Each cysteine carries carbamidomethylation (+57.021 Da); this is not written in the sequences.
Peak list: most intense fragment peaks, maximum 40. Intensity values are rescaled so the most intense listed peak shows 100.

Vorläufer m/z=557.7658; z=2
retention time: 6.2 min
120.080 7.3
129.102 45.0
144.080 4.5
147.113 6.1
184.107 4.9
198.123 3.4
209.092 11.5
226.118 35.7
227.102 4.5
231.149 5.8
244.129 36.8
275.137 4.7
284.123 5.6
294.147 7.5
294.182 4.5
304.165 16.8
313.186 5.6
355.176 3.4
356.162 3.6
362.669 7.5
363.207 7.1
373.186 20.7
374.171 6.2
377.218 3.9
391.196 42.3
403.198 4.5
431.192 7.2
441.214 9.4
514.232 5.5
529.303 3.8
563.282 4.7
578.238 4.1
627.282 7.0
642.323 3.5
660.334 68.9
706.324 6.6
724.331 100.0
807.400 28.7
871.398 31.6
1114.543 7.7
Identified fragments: 147.113 (y1) | 294.147 (y2) | 441.214 (y3) | 627.282 (y5) | 724.331 (y6) | 362.669 (y6^2) | 871.398 (y7) | 244.129 (b2) | 391.196 (b3) | 129.102 (y1-H2O) | 377.218 (y3-CH4SO) | 563.282 (y5-CH4SO) | 660.334 (y6-CH4SO) | 706.324 (y6-H2O) | 807.400 (y7-CH4SO) | 226.118 (b2-H2O) | 227.102 (b2-NH3) | 373.186 (b3-H2O) | 374.171 (b3-NH3) | 284.123 (int(PGE)) | 431.192 (int(FPGE)) | 120.080 (imm(F))
Possible peptides:
#1 DKFPGEFM(ox)K, 0.99
Modified residues: oxidation on M8 | Elemental formula: C51H75N11O15S | Monoisotopic mass: 1113.5165 Da | Explained intensity: 82% | Cleavages seen: 6 of 8 | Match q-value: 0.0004 | Observed mass: 1113.517 Da

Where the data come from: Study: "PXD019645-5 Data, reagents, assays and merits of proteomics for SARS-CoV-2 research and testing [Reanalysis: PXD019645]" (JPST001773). Enzyme used for proteolysis: trypsin. Mass spectrometer: Orbitrap Fusion Lumos.